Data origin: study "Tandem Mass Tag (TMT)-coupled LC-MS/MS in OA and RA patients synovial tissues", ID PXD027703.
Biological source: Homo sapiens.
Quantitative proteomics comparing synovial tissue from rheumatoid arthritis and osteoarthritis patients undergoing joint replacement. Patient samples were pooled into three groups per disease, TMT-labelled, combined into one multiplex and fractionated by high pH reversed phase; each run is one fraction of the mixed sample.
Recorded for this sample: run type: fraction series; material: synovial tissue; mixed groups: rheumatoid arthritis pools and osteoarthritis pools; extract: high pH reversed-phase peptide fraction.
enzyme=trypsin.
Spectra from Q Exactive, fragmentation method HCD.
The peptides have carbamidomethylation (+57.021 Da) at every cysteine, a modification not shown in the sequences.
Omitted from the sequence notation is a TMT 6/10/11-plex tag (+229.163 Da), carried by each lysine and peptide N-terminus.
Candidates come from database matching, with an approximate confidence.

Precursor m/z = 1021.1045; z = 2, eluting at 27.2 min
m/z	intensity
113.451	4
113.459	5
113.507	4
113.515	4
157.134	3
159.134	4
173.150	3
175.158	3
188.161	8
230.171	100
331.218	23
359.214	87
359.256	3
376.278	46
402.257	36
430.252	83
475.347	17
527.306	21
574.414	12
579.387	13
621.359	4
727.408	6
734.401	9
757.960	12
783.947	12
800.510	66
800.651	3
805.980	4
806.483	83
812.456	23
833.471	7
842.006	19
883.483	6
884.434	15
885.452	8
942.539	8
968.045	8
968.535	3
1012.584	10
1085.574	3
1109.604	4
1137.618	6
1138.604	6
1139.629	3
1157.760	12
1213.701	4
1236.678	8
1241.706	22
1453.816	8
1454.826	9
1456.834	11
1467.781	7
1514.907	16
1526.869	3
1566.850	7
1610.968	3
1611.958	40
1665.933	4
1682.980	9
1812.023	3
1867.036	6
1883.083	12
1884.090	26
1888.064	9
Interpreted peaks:
376.28 y1 +K
475.35 y2 +V
574.41 y3 +V
800.51 y5 +PE
1157.76 y6 +K
579.39 y6^2
1514.91 y9 +PME
757.96 y9^2
1611.96 y10 +P
806.48 y10^2
1682.98 y11 +A
842.01 y11^2
359.21 b1 +E
430.25 b2 +A
527.31 b3 +P
884.43 b6 +PME
1241.71 b7 +K
621.36 b7^2
1467.78 b9 +PE
734.40 b9^2
1566.85 b10 +V
783.95 b10^2
1665.93 b11 +V
833.47 b11^2
359.26 y1-NH3
331.22 a1
402.26 a2
1213.70 a7
1012.58 precursor-NH3^2
812.46 int. PPMEK
230.17 tag ion
Suggested sequence: EAPPMEKPEVVK [confident]
Modified residues: only the fixed ones; Chemical formula: C84[13C]12H160N17[15N]3O25S; Monoisotopic mass: 2040.1898 Da; Share of listed intensity explained: 80%; Bonds covered: 8 of 11; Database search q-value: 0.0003; Source protein: Small ribosomal subunit protein uS19 (RPS15, P62841); Location: 66-77; Protein's organism: Homo sapiens; Precursor neutral mass: 2040.194 Da